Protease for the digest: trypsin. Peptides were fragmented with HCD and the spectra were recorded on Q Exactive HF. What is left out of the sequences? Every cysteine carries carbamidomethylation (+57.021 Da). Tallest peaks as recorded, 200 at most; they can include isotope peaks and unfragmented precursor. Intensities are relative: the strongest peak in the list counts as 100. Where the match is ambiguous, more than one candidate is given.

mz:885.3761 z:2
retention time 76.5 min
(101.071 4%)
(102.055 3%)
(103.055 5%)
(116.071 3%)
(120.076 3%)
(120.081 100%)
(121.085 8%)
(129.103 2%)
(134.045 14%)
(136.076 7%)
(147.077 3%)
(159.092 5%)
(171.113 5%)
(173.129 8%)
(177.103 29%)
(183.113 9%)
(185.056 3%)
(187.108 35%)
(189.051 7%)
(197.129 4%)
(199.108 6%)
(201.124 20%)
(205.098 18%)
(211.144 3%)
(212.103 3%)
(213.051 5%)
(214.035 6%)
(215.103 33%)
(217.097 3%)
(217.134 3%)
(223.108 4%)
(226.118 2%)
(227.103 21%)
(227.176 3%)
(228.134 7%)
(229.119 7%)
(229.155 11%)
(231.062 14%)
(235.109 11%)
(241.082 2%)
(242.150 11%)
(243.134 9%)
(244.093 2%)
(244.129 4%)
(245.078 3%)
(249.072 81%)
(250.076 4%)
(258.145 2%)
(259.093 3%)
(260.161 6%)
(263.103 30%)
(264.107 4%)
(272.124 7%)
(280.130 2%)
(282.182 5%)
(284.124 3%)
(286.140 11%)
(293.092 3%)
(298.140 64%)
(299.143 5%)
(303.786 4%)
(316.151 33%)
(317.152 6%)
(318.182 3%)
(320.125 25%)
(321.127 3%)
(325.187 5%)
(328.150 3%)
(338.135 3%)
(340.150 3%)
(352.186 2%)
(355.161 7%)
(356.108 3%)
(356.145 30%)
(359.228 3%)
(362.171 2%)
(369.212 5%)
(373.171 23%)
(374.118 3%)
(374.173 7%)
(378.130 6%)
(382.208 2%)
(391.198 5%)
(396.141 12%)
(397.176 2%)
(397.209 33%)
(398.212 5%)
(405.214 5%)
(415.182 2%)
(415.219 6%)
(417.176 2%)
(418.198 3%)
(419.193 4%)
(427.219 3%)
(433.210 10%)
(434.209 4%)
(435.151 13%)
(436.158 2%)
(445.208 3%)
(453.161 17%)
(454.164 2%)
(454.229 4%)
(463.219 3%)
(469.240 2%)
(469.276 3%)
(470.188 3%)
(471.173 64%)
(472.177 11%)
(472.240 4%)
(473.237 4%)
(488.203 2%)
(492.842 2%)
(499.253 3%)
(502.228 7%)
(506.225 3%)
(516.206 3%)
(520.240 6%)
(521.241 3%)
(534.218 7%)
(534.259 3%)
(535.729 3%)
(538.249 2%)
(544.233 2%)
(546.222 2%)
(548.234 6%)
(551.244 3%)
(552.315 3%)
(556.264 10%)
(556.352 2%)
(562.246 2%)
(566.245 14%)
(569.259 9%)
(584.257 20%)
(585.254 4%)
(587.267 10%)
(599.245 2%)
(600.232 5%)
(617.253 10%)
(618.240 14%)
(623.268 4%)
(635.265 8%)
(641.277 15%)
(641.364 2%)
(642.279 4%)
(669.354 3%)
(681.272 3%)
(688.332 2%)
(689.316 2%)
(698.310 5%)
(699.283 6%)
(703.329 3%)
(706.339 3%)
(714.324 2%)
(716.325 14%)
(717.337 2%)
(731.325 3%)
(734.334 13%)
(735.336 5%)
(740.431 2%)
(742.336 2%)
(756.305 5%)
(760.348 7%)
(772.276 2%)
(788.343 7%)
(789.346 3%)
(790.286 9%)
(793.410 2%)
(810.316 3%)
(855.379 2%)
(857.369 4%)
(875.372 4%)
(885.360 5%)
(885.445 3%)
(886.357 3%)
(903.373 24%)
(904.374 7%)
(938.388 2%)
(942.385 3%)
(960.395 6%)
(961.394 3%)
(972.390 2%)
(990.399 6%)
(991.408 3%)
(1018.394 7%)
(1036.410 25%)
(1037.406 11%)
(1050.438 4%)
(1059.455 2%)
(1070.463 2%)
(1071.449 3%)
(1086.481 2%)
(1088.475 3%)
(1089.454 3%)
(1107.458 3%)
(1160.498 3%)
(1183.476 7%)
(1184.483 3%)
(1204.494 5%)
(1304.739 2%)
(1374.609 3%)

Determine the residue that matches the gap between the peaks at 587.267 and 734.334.
The gap comes to 147.067. The residue that fits is phenylalanine (F), residue mass 147.068.

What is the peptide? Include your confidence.
#1 DVTVGDFPEEDLGFDD, 99%

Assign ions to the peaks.
102.055 imm E, 120.081 imm F, 121.085 imm F M+1, 134.045 y1+, 171.113 int LG, 173.129 int VT-CO, 177.103 int GF-CO, 183.113 int VT-H2O, 187.108 a2+, 199.108 int PE-CO, 201.124 int VT, 205.098 int GF, 215.103 b2+, 227.103 int PE, 229.119 int DL, 231.062 y2-H2O+, 235.109 int DF-CO, 241.082 int EE-H2O, 245.078 int ED, 249.072 y2+, 250.076 y2+ M+1, 258.145 int TVG, 259.093 int EE, 263.103 int DF, 264.107 int DF M+1, 272.124 int VGD, 286.140 int DLG, 298.140 b3-H2O+, 299.143 b3-H2O+ M+1, 316.151 b3+, 317.152 b3+ M+1, 318.182 int LGF, 320.125 int GDF, 321.127 int GDF M+1, 338.135 int PEE-H2O, 356.108 int EED-H2O, 356.145 int PEE, 373.171 int TVGD, 374.118 int EED, 374.173 int FPE, 378.130 y3-H2O+, 396.141 y3+, 397.209 b4-H2O+, 398.212 b4-H2O+ M+1, 415.182 int EDLG, 415.219 b4+, 417.176 int GDFP, 419.193 int VGDF, 433.210 int DLGF, 434.209 int DLGF M+1, 435.151 y4-H2O+, 436.158 y4-H2O+ M+1, 453.161 y4+, 454.164 y4+ M+1, 454.229 b5-H2O+, 471.173 int PEED, 472.177 int PEED M+1, 472.240 b5+, 548.234 y5-H2O+, 566.245 y5+, 569.259 b6-H2O+, 584.257 int PEEDL, 587.267 b6+, 641.277 int PEEDLG, 642.279 int PEEDLG M+1, 681.272 y6+, 706.339 a7+, 716.325 b7-H2O+, 734.334 b7+, 735.336 b7+ M+1, 810.316 y7+, 1018.394 y9-H2O+, 1036.410 y9+, 1037.406 y9+ M+1, 1183.476 y10+, 1184.483 y10+ M+1, 1204.494 b11+, 1374.609 b13+

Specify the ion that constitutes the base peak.
m/z 120.081 is identified as imm F, representing the immonium ion of phenylalanine.